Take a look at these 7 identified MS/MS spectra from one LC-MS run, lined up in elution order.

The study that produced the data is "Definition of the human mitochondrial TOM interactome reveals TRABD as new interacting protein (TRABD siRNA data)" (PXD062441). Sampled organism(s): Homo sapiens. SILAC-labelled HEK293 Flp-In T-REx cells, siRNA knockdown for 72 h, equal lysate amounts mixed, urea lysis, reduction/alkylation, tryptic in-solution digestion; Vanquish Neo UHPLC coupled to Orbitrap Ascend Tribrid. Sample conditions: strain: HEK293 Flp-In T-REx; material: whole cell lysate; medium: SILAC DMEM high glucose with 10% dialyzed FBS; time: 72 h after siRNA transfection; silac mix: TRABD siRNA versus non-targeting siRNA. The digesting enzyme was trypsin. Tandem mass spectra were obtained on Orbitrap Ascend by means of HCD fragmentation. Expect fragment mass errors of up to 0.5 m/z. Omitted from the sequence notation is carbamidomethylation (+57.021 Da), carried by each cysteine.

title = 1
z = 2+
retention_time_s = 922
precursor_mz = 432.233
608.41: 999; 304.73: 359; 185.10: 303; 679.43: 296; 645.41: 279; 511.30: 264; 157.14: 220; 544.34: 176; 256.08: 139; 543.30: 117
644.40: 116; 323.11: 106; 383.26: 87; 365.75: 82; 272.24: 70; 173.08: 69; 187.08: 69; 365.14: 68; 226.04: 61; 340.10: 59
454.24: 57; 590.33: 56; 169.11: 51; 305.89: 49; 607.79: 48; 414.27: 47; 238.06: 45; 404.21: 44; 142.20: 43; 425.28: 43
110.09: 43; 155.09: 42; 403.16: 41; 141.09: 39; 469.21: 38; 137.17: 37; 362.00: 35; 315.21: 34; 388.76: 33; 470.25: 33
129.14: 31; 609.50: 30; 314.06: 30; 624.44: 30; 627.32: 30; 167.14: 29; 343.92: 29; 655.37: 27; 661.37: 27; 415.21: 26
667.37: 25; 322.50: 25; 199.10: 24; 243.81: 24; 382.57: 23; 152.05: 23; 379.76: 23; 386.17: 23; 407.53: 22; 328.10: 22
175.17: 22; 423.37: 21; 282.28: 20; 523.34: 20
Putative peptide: SPAPGAPTR[Label:13C(6)15N(4)] (0.99)
Residues the ladder does not order: S1-P2, P7-R9
Fragment ions:
mz,ion
157.14,a2
185.10,y1 or b2
238.06,b3-18
256.08,b3
304.73,y6^2+
383.26,y3
454.24,y4
511.30,y5
590.33,y6-18
608.41,y6
609.50,y6 iso1
679.43,y7

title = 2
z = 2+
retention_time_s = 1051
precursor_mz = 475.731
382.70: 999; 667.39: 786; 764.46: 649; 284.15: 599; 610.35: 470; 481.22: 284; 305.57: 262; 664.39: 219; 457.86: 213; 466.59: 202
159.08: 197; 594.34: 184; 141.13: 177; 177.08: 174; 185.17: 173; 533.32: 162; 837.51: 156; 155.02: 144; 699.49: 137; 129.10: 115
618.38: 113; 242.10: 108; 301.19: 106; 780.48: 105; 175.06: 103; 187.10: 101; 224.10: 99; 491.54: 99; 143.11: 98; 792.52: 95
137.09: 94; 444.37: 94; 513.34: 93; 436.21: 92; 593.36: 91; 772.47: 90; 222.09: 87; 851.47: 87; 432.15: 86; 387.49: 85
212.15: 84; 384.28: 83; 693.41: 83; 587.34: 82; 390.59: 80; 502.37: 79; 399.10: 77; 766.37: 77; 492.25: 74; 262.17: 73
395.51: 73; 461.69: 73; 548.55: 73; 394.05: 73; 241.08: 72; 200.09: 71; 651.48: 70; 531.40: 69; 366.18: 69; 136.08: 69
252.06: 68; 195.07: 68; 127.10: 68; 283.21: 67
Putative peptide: GEPGPNDVR[Label:13C(6)15N(4)] (0.99)
Residues the ladder does not order: G1-E2, N6-V8
Fragment ions:
mz,ion
159.08,a2
185.17,y1
187.10,b2
284.15,b3 or y2
382.70,y7^2+
513.34,y4
593.36,y5-17
610.35,y5
667.39,y6
764.46,y7
766.37,b8

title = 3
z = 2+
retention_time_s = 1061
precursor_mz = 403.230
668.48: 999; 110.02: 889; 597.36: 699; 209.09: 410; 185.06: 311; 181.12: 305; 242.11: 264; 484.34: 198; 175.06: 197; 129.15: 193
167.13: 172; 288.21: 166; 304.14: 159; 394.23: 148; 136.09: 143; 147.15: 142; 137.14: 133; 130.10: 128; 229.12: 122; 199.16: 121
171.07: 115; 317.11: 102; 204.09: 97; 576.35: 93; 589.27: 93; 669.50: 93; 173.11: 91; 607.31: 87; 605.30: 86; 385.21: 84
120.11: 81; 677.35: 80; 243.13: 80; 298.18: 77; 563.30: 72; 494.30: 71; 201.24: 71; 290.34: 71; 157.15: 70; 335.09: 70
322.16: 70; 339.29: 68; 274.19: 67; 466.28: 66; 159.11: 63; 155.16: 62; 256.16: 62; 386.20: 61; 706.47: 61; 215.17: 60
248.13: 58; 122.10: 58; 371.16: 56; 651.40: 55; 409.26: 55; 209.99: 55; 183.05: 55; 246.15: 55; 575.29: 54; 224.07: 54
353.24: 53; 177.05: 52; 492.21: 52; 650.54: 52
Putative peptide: HALLEGR[Label:13C(6)15N(4)] (0.99)
Residues the ladder does not order: none
Fragment ions:
mz,ion
167.13,y1-18
181.12,a2
185.06,y1
209.09,b2
242.11,y2
304.14,b3-18
322.16,b3
353.24,y3-18
371.16,y3
394.23,precursor-18^2+
466.28,y4-18
484.34,y4
597.36,y5
651.40,y6-17
668.48,y6
669.50,y6 iso1

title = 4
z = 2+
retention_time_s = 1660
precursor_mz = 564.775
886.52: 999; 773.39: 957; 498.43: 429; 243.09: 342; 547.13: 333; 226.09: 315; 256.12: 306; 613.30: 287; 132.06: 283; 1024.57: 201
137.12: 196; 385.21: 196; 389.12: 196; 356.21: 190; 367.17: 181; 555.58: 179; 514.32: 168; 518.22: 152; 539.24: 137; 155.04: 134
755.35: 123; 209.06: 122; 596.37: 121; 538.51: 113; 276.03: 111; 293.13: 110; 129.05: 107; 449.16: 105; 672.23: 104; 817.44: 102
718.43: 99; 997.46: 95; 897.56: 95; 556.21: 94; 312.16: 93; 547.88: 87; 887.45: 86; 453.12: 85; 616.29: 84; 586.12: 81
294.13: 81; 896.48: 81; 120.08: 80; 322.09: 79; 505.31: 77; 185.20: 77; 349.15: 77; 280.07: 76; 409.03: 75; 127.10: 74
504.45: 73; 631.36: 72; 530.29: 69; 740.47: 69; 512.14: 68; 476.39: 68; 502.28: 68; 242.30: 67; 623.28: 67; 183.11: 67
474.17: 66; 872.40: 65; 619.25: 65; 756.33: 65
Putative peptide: NQLCDLETK[Label:13C(6)15N(2)] (0.99)
Residues the ladder does not order: N1-Q2
Fragment ions:
mz,ion
137.12,y1-18
155.04,y1
226.09,b2-17
243.09,b2
256.12,y2
356.21,b3
367.17,y3-18
385.21,y3
498.43,y4
555.58,precursor-18^2+
613.30,y5
631.36,b5
755.35,y6-18
773.39,y6
886.52,y7
887.45,y7 iso1
997.46,y8-17

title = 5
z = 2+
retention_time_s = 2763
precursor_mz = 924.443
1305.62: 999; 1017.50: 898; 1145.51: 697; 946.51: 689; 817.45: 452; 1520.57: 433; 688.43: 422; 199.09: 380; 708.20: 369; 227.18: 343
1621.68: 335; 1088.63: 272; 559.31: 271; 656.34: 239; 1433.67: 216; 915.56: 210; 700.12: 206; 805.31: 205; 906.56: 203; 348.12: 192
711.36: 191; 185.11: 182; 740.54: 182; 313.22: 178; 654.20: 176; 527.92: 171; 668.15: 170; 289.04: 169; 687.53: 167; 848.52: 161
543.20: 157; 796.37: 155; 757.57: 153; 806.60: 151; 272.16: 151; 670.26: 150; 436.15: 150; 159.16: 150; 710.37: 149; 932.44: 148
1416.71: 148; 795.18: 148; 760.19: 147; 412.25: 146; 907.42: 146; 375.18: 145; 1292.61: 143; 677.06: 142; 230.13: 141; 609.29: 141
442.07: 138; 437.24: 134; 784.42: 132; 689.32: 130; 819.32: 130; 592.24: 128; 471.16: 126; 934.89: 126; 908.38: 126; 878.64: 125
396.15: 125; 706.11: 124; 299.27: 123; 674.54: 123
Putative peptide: LLTSQCGAAEEEFVQR[Label:13C(6)15N(4)] (0.99)
Residues the ladder does not order: none
Fragment ions:
mz,ion
185.11,y1
199.09,a2
227.18,b2
313.22,y2
412.25,y3
543.20,b5
559.31,y4
688.43,y5
689.32,y5 iso1
817.45,y6
915.56,precursor-18^2+
946.51,y7
1017.50,y8
1088.63,y9
1145.51,y10
1305.62,y11
1433.67,y12
1520.57,y13
1621.68,y14

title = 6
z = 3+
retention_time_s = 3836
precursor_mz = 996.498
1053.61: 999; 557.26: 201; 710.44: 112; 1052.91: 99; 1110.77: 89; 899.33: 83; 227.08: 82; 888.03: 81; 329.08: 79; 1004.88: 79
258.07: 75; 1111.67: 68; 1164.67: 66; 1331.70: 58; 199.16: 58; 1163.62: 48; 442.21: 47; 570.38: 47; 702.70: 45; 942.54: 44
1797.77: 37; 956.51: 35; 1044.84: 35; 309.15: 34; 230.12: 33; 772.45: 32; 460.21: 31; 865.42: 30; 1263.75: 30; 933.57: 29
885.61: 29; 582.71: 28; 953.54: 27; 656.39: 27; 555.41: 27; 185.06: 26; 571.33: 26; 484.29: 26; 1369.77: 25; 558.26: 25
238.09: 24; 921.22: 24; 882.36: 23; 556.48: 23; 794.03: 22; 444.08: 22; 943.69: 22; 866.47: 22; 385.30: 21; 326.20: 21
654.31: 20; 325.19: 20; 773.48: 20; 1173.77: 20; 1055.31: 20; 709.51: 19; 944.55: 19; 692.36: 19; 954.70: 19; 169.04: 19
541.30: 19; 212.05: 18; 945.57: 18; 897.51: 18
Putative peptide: LLVPCALDPPNPNCYVCASK[Label:13C(6)15N(2)]PEVTVR[Label:13C(6)15N(4)] (0.99)
Residues the ladder does not order: P4-A6, P12-N13, C14-Y15, C17-A18, S19-K20, P21-E22, T24-V25
Fragment ions:
mz,ion
185.06,y1
199.16,a2
227.08,b2
326.20,b3
385.30,y3
484.29,y4
555.41,a5
654.31,b6
710.44,y6
772.45,b14-18^2+
794.03,y13^2+
888.03,y23^3+
899.33,y15^2+
933.57,y8
956.51,y16^2+
1053.61,y18^2+
1110.77,y19^2+
1164.67,y10
1173.77,b11-17
1263.75,y11
1331.70,y23^2+
1797.77,y15

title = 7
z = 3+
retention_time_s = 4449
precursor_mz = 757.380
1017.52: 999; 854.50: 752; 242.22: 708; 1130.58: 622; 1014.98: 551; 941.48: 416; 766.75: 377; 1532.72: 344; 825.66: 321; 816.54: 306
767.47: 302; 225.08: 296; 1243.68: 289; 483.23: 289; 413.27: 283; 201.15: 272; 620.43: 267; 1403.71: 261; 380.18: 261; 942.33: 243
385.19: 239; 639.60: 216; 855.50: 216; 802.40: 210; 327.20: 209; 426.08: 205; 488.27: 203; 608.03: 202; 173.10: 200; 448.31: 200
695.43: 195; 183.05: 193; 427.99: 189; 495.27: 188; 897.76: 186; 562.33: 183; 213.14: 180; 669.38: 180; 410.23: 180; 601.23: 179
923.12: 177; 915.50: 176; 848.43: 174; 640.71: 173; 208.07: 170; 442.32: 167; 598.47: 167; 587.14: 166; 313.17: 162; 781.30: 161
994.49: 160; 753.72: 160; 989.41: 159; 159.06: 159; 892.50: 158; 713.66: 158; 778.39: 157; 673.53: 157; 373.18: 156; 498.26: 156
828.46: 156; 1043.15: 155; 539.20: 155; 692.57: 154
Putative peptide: LQFSYVECLLYSFHQLGR[Label:13C(6)15N(4)] (0.99)
Residues the ladder does not order: L1-F3, S4-Y5, Q15-R18
Fragment ions:
mz,ion
225.08,b2-17 or y2-17
242.22,y2 or b2
427.99,y7^2+
448.31,a4
483.23,y4
620.43,y5
766.75,y12^2+
767.47,y6
816.54,y13^2+
825.66,b13^2+
854.50,y7
855.50,y7 iso1
941.48,y15^2+
1014.98,y16^2+ or b16^2+
1017.52,y8
1130.58,y9
1243.68,y10
1403.71,y11
1532.72,y12